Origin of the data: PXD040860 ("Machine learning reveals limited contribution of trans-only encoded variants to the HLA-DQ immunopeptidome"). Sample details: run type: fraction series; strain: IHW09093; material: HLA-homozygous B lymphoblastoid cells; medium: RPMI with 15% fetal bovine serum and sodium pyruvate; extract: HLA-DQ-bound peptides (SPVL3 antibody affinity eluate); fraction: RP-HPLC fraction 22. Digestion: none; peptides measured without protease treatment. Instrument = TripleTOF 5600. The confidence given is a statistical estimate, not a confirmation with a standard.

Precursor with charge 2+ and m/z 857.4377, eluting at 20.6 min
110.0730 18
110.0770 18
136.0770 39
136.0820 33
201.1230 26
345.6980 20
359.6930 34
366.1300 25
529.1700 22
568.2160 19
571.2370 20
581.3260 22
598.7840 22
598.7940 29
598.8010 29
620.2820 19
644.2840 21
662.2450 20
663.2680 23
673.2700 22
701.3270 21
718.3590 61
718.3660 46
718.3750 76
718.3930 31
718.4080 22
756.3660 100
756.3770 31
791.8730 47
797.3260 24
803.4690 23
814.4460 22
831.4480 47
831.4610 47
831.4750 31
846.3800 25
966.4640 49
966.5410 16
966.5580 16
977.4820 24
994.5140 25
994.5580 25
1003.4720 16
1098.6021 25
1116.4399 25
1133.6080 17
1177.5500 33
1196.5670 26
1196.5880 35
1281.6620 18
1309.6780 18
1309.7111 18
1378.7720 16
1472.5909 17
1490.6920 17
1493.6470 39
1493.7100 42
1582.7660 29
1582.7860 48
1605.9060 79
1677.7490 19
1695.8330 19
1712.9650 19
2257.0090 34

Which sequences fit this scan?
NPRVNHLYSDLSDAL
Match confidence: 99%

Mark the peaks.
b13^2+ = 756.3660; b6 = 718.3750; y14-NH3 = 1582.7860; b7 = 831.4610; b14^2+ = 791.8730; b13-H2O = 1493.7100; imm Y = 136.0770; b10 = 1196.5880; b10^2+ = 598.7940; b14 = 1582.7660; int(YSD) = 366.1300; b8 = 994.5140; b8-NH3 = 977.4820; a7 = 803.4690; b7-NH3 = 814.4460; b5 = 581.3260; b11 = 1309.6780; imm H = 110.0730; a11 = 1281.6620; a8 = 966.5410